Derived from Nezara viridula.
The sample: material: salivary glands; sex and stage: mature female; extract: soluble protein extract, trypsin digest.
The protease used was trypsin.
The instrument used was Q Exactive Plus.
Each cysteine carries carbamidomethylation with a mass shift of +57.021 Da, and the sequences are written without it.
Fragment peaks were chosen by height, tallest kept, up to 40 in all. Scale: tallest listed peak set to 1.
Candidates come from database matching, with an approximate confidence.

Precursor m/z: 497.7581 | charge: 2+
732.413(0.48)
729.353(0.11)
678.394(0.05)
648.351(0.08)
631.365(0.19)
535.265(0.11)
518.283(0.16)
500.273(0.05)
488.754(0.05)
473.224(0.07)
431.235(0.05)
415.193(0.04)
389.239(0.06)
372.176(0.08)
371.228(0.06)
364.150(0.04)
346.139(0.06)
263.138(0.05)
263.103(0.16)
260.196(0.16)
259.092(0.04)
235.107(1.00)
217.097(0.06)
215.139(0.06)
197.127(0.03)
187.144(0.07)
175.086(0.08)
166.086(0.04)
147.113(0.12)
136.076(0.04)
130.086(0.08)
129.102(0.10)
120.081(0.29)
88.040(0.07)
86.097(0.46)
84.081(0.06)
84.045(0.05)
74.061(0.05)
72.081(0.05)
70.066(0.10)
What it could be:
  DFTLEELK (99%)
Formula: C45H71N9O16
Measured neutral mass: 993.502 Da
Fragment ions:
732.413(0.48) "y6+"
729.353(0.11) "?"
678.394(0.05) "?"
648.351(0.08) "?"
631.365(0.19) "y5+"
535.265(0.11) "?"
518.283(0.16) "y4+"
500.273(0.05) "y4-H2O+"
488.754(0.05) "prec-H2O++"
473.224(0.07) "internal-TLEE"
431.235(0.05) "y7-H2O++"
415.193(0.04) "?"
389.239(0.06) "y3+"
372.176(0.08) "internal-LEE"
371.228(0.06) "y3-H2O+"
364.150(0.04) "b3+"
346.139(0.06) "b3-H2O+"
263.138(0.05) "?"
263.103(0.16) "b2+"
260.196(0.16) "y2+"
259.092(0.04) "internal-EE"
235.107(1.00) "a2+"
217.097(0.06) "?"
215.139(0.06) "internal-TL"
197.127(0.03) "internal-TL-H2O"
187.144(0.07) "internal-TL-CO"
175.086(0.08) "?"
166.086(0.04) "?"
147.113(0.12) "y1+"
136.076(0.04) "?"
130.086(0.08) "y1-NH3+"
129.102(0.10) "y1-H2O+"
120.081(0.29) "immonium F"
88.040(0.07) "a1+"
86.097(0.46) "immonium L/I"
84.081(0.06) "immonium K-NH3"
84.045(0.05) "immonium E-H2O"
74.061(0.05) "immonium T"
72.081(0.05) "?"
70.066(0.10) "?"
Probably mixed in: REELSNILTQMR [z=3] - b3+ 415.19, y4+ 535.27, y5+ 648.35, b6+ 729.35